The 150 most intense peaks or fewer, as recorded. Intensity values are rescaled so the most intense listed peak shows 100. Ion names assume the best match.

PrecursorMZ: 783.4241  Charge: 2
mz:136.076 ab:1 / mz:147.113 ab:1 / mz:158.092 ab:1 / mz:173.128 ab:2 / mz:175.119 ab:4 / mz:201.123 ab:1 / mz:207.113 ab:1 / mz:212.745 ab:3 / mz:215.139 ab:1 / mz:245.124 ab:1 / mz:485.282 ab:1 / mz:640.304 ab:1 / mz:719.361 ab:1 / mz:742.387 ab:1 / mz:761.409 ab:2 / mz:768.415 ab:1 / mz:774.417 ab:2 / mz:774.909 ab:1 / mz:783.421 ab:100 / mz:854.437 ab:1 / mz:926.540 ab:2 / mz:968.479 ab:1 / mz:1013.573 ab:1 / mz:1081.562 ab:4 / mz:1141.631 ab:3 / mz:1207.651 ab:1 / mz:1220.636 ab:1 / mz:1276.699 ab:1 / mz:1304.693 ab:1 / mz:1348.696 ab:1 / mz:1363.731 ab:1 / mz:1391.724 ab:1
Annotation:
175.119	y1
640.304	y5
854.437	y7
968.479	y8
1081.562	y9
201.123	b2
485.282	b4
926.540	b8
1013.573	b9
1141.631	b10
1304.693	b11
1391.724	b12
158.092	y1-NH3
245.124	y2-NH3
1220.636	y10-NH3
1348.696	y11-NH3
173.128	a2
1276.699	a11
1363.731	a12
774.417	parent-H2O^2
774.909	parent-NH3^2
783.421	parent^2
215.139	internal-TL
136.076	imm Y
Best hit: SLQRLNTLSQYSR, secure
Molecular formula: C66H112N22O22
Calculated monoisotopic mass: 1564.8322 Da
Share of listed intensity explained: 94%
Cleavages seen: 9 of 12
Protein match: Ameloblastin (AMBN, Q9NP70)
Protein positions: 52-64
Organism: Homo sapiens
Precursor neutral mass: 1564.834 Da
Termini: one end was not made by the enzyme
Order not shown by the fragments: S1-L2, Q3-R4, T7-L8

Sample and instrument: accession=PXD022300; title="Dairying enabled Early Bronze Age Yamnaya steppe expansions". Taxon: Homo sapiens. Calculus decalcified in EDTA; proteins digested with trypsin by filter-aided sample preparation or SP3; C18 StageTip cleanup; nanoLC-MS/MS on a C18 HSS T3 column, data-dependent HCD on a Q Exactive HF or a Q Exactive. The sample: material: dental calculus (ancient). Cleaved with trypsin. The mass spectrometer was Q Exactive HF.